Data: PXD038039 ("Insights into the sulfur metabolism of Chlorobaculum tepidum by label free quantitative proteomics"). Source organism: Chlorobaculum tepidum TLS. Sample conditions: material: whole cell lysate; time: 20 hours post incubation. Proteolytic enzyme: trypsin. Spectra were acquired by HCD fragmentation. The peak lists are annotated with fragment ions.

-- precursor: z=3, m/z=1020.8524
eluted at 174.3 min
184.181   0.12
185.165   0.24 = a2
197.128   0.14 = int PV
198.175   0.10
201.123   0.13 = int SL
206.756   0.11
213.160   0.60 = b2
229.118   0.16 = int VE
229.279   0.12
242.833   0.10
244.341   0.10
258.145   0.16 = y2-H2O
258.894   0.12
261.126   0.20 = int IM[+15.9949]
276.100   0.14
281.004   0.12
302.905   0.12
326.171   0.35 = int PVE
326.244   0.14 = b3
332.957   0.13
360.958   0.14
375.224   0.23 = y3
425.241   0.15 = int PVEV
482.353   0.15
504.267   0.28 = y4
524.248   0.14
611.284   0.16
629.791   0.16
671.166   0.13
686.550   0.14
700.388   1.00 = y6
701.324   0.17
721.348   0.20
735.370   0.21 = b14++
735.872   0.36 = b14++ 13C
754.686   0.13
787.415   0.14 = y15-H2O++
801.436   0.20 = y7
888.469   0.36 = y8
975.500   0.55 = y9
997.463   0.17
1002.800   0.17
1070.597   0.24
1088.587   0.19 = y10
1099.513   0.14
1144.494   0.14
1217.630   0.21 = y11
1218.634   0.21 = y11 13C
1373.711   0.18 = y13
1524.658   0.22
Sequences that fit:
* VLIM[+15.9949]STDVAHSLADAFGVELSSTPVEVEK: strong
Molecular formula: C134H218N32O47S
Theoretical neutral mass: 3059.5373 Da
Error: -0.6 ppm
Backbone bonds with an ion: 12 of 28
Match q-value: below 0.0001
Source protein: arsenite-transporting ATPase (CT1939, Q8KB52)
Location: 32-60
Protein's organism: Chlorobaculum tepidum